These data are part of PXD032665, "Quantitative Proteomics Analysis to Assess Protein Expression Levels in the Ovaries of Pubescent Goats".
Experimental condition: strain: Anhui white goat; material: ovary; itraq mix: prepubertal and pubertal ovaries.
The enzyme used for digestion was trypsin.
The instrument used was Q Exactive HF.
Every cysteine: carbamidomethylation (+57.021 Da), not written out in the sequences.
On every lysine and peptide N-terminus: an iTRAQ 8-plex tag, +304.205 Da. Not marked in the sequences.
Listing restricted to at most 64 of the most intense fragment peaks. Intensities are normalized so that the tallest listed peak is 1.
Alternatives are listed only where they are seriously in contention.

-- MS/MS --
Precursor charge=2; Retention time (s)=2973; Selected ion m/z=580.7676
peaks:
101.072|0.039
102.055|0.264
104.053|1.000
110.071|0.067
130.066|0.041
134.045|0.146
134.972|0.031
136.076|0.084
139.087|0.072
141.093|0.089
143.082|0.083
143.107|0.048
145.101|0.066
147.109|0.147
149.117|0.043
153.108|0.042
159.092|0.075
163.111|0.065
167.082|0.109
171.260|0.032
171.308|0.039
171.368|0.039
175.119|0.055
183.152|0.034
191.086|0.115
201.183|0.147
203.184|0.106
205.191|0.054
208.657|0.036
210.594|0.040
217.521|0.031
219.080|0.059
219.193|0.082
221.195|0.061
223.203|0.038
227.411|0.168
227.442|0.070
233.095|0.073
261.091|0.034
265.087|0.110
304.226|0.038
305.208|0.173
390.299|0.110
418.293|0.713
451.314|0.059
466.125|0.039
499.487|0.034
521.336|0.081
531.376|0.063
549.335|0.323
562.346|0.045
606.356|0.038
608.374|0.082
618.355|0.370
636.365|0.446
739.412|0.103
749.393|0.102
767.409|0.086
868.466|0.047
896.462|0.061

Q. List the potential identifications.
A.
* LMSMEMD - 95%

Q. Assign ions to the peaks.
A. imm(E) (102.055) | imm(M) (104.053) | y1 (134.045) | int. MS-CO (191.086) | int. MS (219.080) | int. ME-CO (233.095) | int. ME (261.091) | y2 (265.087) | a1 (390.299) | b1 (418.293) | a2 (521.336) | b2 (549.335) | a3 (608.374) | b3-H2O (618.355) | b3 (636.365) | a4 (739.412) | b4-H2O (749.393) | b4 (767.409) | b5 (896.462)

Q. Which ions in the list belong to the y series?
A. y1 and y2.

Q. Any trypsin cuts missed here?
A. The peptide contains none.

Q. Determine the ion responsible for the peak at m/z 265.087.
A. m/z 265.087 is due to y2, that is, the last 2 residues (MD), charge 1+.